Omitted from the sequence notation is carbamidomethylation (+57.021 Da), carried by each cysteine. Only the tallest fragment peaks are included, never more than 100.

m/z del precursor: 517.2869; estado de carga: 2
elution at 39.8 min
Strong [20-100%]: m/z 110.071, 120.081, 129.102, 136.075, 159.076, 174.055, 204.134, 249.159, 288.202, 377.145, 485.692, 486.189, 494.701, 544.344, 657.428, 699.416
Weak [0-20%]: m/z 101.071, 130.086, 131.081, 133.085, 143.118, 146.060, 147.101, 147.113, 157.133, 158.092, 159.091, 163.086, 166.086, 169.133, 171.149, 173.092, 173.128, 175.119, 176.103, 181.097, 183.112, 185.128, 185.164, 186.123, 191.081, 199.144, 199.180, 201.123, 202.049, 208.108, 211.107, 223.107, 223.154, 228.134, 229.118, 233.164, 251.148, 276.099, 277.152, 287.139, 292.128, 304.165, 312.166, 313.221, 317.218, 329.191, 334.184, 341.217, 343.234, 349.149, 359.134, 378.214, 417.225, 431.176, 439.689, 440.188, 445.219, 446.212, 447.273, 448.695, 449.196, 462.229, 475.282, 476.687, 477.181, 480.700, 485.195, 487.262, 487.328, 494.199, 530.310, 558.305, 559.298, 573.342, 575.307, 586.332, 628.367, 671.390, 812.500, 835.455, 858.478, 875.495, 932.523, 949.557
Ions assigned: 147.113 = y(1)+ +K, 204.134 = y(2)+ +G, 317.218 = y(3)+ +L, 487.328 = y(5)+ +GL, 544.344 = y(6)+ +G, 657.428 = y(7)+ +I, 875.495 = y(8)+ +W(+31.99), 932.523 = y(9)+ +G, 159.076 = b(2)+ +TG, 377.145 = b(3)+ +W(+31.99), 129.102 = y(1)-H2O+, 130.086 = y(1)-NH3+, 186.123 = y(2)-H2O+, 858.478 = y(8)-NH3+, 359.134 = b(3)-H2O+, 131.081 = a(2)+, 349.149 = a(3)+, 228.134 = int(IGG), 341.217 = int(IGGL), 159.091 = imm(W)
Hits:
1. TGW(+31.99)IGGLLGK, probability 45%
2. TGW(+31.99)LGGLLGK, probability 45%
Leucine and isoleucine cannot be told apart here.
Measured neutral mass: 1032.559 Da

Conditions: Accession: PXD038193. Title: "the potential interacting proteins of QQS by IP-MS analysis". Sample: Arabidopsis thaliana. Recorded for this sample: material: anthers; time: flower stage 12-15; genotype: QQS overexpression (35S:QQS-GFP); extract: anti-GFP immunoprecipitation. Enzymatic digestion was performed using trypsin. Spectra from LTQ, fragmentation method HCD.